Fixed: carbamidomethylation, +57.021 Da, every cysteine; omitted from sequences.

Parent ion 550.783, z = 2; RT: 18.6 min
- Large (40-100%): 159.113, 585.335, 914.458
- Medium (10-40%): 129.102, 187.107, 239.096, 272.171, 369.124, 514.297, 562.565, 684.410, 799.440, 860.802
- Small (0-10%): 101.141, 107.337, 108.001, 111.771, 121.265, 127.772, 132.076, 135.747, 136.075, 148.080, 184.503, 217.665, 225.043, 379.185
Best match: SVDDVAELPR (prob. 99%)
Mods: none
Elemental formula: C46H77N13O18
Theoretical neutral mass: 1099.5510 Da
Share of listed intensity explained: 66%
Bond coverage: 6 of 9
Protein: Zinc finger protein 518A (znf518a.L, A0A1L8FJ56)
Position in protein: 1182-1191
Taxon: Xenopus laevis
Precursor neutral mass: 1099.551 Da
Ions assigned: {"159.113": "a_2+", "187.107": "b_2+", "272.171": "y_2+", "514.297": "y_4+", "585.335": "y_5+", "684.410": "y_6+", "799.440": "y_7+", "914.458": "y_8+"}

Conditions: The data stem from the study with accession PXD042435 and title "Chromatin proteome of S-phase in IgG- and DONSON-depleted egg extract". The sample under study is from Xenopus laevis. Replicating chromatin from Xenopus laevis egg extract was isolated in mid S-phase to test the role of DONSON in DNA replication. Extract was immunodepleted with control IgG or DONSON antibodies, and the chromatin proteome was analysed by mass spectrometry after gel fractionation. Conditions of this sample: material: egg extract replicating chromatin; fraction: band 04. Cleaved with trypsin. Source instrument: Orbitrap Fusion Lumos.